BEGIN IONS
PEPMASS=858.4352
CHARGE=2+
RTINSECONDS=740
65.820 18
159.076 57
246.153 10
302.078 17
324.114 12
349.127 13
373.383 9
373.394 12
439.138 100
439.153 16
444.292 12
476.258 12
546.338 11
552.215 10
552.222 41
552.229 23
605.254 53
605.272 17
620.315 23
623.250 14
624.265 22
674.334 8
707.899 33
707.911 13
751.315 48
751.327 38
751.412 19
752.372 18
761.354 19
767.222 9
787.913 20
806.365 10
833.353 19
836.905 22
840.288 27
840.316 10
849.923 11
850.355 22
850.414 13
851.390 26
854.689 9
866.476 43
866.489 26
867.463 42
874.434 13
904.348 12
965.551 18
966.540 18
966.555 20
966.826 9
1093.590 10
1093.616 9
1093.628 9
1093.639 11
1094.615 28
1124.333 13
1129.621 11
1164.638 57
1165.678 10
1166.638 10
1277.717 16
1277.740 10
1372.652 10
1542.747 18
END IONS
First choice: [Delta:H(2)C(2)]-DC[Carbamidomethyl]HLAQVPSHTVVAR [highly likely, 85%]; alternatively something unlisted [less likely, 15%]
Modified residues: an acetaldehyde adduct on the N-terminus and carbamidomethylation on C2
Calculated mass: 1714.8573 Da
Error: -0.9 ppm
From protein: Serotransferrin (TF, P02787)
Location: 259-273
Taxon: Homo sapiens
Neutral mass: 1714.856 Da
Stretches of unproven order: P8-T11, A14-R15
Explained peaks:
246.15 → y2
302.08 → b2
439.14 → b3
444.29 → y4
552.22 → b4
605.25 → b5-H2O
623.25 → b5
707.90 → y13^2+
751.32 → b6
751.41 → y7-H2O
787.91 → y14^2+
833.35 → b7-NH3
849.92 → p-NH3^2+
866.49 → y8
965.55 → y9
966.56 → y9 iso1
1093.62 → y10
1164.64 → y11
1277.74 → y12

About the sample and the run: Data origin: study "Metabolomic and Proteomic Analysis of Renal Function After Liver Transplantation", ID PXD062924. The sample analysed here came from Homo sapiens. Serum digested with EasyPep kit; pooled serum depleted of HSA/immunoglobulin; reversed-phase AdvanceBio peptide mapping column, 0.1% formic acid/acetonitrile 51 min gradient; Agilent Q-TOF 6546, positive ESI, iterative MS/MS on pooled sample. Conditions of this sample: run type: pooled QC; method: iterative MS/MS, 8 µl injection, HSA/immunoglobulin depleted. Protease used: trypsin. MS2 fragmentation method: CID.